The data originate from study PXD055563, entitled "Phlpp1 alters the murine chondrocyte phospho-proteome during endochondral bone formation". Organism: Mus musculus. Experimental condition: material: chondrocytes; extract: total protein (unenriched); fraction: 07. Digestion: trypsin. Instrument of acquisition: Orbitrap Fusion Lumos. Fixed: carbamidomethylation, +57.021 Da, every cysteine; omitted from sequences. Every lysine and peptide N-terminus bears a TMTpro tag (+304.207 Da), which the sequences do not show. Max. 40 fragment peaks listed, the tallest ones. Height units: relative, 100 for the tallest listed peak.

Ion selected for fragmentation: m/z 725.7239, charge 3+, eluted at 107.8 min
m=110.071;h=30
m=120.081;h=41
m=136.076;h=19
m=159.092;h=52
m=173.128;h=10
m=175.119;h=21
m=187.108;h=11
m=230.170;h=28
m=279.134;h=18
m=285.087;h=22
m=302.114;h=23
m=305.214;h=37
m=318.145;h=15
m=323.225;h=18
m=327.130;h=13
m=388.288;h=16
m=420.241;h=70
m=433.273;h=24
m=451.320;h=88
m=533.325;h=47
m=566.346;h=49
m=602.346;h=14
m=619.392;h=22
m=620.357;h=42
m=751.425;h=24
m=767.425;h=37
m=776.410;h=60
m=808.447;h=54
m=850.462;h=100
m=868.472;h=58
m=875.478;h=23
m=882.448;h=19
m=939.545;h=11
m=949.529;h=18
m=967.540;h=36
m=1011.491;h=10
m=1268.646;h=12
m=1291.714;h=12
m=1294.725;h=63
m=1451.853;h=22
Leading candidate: N[+0.9840]ISFTVWDVGGQDK (confidence 0.99)
Formula: C86[13C]14H153N19[15N]4O30
Calculated monoisotopic mass: 2174.1505 Da
Explained intensity: 63%
Bond coverage: 11 of 13
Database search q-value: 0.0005
Precursor neutral mass: 2174.150 Da
Order not shown by the fragments: W7-D8, G11-Q12
Fragment matches:
m/z 850.46: b5-H2O
m/z 451.32: y1
m/z 420.24: b1
m/z 868.47: b5
m/z 808.45: y5
m/z 159.09: imm(W)
m/z 566.35: y2
m/z 533.33: b2
m/z 620.36: b3
m/z 120.08: imm(F)
m/z 305.21: tag ion
m/z 767.43: b4
m/z 967.54: b6
m/z 751.43: y4
m/z 302.11: int. WD
m/z 949.53: b6-H2O
m/z 602.35: b3-H2O
m/z 1268.65: b8
m/z 939.55: a6